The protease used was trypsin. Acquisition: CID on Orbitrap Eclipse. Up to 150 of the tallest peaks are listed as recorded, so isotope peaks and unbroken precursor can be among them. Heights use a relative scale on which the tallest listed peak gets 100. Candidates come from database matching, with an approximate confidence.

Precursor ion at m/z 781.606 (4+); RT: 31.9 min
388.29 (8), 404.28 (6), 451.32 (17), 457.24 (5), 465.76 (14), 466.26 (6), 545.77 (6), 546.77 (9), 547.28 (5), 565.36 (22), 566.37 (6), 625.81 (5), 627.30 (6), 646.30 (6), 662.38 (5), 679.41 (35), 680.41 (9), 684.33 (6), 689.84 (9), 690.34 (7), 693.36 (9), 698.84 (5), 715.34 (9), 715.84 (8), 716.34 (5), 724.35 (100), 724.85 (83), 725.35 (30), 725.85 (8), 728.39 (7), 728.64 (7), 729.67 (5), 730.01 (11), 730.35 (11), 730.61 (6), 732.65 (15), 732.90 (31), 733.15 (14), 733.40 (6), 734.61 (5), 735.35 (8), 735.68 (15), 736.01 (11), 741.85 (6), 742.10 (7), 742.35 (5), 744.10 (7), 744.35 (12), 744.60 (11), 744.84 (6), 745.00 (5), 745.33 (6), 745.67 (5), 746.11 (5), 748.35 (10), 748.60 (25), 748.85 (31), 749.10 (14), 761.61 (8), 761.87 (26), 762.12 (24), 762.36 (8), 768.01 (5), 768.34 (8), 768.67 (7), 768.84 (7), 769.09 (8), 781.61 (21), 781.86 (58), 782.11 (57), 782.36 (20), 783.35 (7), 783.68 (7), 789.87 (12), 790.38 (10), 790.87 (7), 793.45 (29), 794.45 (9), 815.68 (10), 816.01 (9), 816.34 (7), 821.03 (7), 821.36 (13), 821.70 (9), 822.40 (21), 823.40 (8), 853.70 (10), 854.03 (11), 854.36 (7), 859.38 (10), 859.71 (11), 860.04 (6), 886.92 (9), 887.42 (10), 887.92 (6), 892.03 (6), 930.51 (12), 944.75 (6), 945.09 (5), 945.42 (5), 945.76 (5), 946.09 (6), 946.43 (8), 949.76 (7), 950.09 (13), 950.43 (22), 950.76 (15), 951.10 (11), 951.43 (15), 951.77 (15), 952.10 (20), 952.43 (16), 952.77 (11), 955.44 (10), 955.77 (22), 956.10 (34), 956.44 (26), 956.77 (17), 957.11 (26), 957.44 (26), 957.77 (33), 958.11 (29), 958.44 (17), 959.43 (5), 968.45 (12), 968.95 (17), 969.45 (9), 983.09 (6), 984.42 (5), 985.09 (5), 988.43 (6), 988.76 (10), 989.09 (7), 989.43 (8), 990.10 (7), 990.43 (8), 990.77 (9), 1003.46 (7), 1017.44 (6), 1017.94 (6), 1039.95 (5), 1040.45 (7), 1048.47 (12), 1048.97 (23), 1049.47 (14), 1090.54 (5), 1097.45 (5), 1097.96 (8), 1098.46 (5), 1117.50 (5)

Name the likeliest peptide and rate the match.
[TMTpro]-VC[Carbamidomethyl]EENRGTQS[Phospho]PNNYC[Carbamidomethyl]HNNNK[TMTpro] (confident, 99%)

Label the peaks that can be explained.
mz,ion
404.28,b1
451.32,y1
457.24,y5-NH3²⁺
465.76,y5²⁺
466.26,y5²⁺ isotope
545.77,y6²⁺
546.77,b6²⁺
547.28,b6²⁺ isotope
565.36,y2
566.37,y2 isotope
625.81,b8²⁺
627.30,y7²⁺
662.38,y3-NH3
679.41,y3
680.41,y3 isotope
684.33,y8²⁺
689.84,b9²⁺
690.34,b9²⁺ isotope
693.36,b3
724.35,b10-H3PO4²⁺
724.85,b10-H3PO4²⁺ isotope
725.35,b10-H3PO4²⁺ 2nd isotope
725.85,b10-H3PO4²⁺ 3rd isotope
768.01,y16³⁺
768.34,y16³⁺ isotope
768.67,y16³⁺ 2nd isotope
781.61,prec⁴⁺
781.86,prec⁴⁺ isotope
782.11,prec⁴⁺ 2nd isotope
782.36,prec⁴⁺ 3rd isotope
789.87,y10²⁺
790.38,y10²⁺ isotope
790.87,y10²⁺ 2nd isotope
793.45,y4
794.45,y4 isotope
815.68,b17³⁺
816.01,b17³⁺ isotope
816.34,b17³⁺ 2nd isotope
822.40,b4
823.40,b4 isotope
886.92,b13-H3PO4²⁺
887.42,b13-H3PO4²⁺ isotope
887.92,b13-H3PO4²⁺ 2nd isotope
930.51,y5
968.45,b14-H3PO4²⁺
968.95,b14-H3PO4²⁺ isotope
969.45,b14-H3PO4²⁺ 2nd isotope
1017.44,b14²⁺
1017.94,b14²⁺ isotope
1048.47,b15-H3PO4²⁺
1048.97,b15-H3PO4²⁺ isotope
1049.47,b15-H3PO4²⁺ 2nd isotope
1090.54,y6
1097.45,b15²⁺
1097.96,b15²⁺ isotope
1098.46,b15²⁺ 2nd isotope

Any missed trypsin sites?
1 (after R6).

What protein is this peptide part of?
Translation initiation factor eIF2B subunit beta (PF3D7_1250600, Q8I4S8), residues 361 to 380.

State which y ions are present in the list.
y1, y2, y3, y4, y5, y6, y7, y8, y10 and y16.

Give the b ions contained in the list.
b1, b3, b4, b6, b8, b9, b14, b15 and b17.